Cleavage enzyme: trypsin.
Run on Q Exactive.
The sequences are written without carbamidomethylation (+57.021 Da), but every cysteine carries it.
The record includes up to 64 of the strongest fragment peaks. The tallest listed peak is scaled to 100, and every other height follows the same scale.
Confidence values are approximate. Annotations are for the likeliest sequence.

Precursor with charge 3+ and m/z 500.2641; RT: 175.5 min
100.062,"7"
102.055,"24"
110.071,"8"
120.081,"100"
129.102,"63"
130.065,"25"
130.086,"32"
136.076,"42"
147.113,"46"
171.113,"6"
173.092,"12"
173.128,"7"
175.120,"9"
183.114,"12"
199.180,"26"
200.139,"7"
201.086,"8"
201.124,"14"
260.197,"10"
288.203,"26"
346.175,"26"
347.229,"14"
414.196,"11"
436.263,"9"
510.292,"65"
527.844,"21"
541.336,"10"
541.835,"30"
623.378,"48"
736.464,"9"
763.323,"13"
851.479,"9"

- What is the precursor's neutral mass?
  From (m/z − 1.00728) × 3 we get 1497.770 Da.

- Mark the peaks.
    147.113 y1 +K
  260.197 y2 +I
  347.229 y3 +S
  510.292 y4 +Y
  623.378 y5 +L
  736.464 y6 +L
  851.479 y7 +D
  171.113 b2 +LG
  414.196 b4 +EN
  763.323 b7 +FSD
  129.102 y1-H2O
  130.086 y1-NH3
  173.128 SI-CO internal
  183.114 SI-H2O internal
  201.124 SI internal
  102.055 immonium E
  120.081 immonium F
  136.076 immonium Y

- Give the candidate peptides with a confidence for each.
    LGENFSDLLYSIK	99%

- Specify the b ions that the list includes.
  b2, b4 and b7.

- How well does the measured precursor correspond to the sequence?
  We calculate m/z 500.2644, so the error is -0.7 ppm.

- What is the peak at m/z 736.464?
  m/z 736.464 represents y6, namely the last 6 residues (LLYSIK), charge 1+.

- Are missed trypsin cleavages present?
  Zero missed sites.